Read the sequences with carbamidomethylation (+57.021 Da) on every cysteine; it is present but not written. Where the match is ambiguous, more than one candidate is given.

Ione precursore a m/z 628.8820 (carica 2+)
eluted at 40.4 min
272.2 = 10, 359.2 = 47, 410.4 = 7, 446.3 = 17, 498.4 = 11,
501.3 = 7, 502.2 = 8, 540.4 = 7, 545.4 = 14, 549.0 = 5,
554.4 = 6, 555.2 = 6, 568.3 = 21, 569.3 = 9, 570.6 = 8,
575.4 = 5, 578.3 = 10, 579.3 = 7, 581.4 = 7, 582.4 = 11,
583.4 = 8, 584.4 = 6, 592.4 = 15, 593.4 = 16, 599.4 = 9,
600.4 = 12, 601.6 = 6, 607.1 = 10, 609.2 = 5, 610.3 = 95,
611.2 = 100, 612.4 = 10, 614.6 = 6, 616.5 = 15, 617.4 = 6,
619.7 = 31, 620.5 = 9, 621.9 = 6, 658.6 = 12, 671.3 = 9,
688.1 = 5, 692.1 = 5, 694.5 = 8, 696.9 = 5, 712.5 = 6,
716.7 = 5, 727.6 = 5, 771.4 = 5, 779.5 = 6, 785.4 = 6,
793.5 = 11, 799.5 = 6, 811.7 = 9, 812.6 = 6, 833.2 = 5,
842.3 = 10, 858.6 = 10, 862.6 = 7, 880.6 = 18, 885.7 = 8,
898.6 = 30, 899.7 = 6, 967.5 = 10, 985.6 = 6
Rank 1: LSVVSLLVSSPR
Match probability: 0.99
PTMs: none | Molecular formula: C56H101N15O17 | Monoisotopic mass: 1255.7500 Da | Matched intensity: 33% | Cleavages seen: 7 of 11 | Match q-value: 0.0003
Ion assignments:
272.2 = 10 <y2 or a3>, 359.2 = 47 <y3>, 410.4 = 7 <?>, 446.3 = 17 <y4>, 498.4 = 11 <?>,
501.3 = 7 <?>, 502.2 = 8 <?>, 540.4 = 7 <?>, 545.4 = 14 <y5>, 549.0 = 5 <?>,
554.4 = 6 <?>, 555.2 = 6 <?>, 568.3 = 21 <?>, 569.3 = 9 <?>, 570.6 = 8 <?>,
575.4 = 5 <?>, 578.3 = 10 <?>, 579.3 = 7 <?>, 581.4 = 7 <b6-H2O>, 582.4 = 11 <?>,
583.4 = 8 <?>, 584.4 = 6 <?>, 592.4 = 15 <?>, 593.4 = 16 <?>, 599.4 = 9 <b6>,
600.4 = 12 <?>, 601.6 = 6 <?>, 607.1 = 10 <?>, 609.2 = 5 <?>, 610.3 = 95 <?>,
611.2 = 100 <?>, 612.4 = 10 <?>, 614.6 = 6 <?>, 616.5 = 15 <?>, 617.4 = 6 <?>,
619.7 = 31 <p-H2O²⁺>, 620.5 = 9 <?>, 621.9 = 6 <?>, 658.6 = 12 <y6>, 671.3 = 9 <?>,
688.1 = 5 <?>, 692.1 = 5 <?>, 694.5 = 8 <b7-H2O>, 696.9 = 5 <?>, 712.5 = 6 <b7>,
716.7 = 5 <?>, 727.6 = 5 <?>, 771.4 = 5 <y7>, 779.5 = 6 <?>, 785.4 = 6 <?>,
793.5 = 11 <b8-H2O>, 799.5 = 6 <?>, 811.7 = 9 <b8>, 812.6 = 6 <b8 isotope>, 833.2 = 5 <?>,
842.3 = 10 <?>, 858.6 = 10 <y8>, 862.6 = 7 <?>, 880.6 = 18 <b9-H2O>, 885.7 = 8 <?>,
898.6 = 30 <b9>, 899.7 = 6 <b9 isotope>, 967.5 = 10 <?>, 985.6 = 6 <b10>

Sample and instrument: Organism: Equus caballus. Cleaved with trypsin. The experiment used Orbitrap Fusion as its mass spectrometer. The fragment scans are low resolution (about ±0.5 m/z).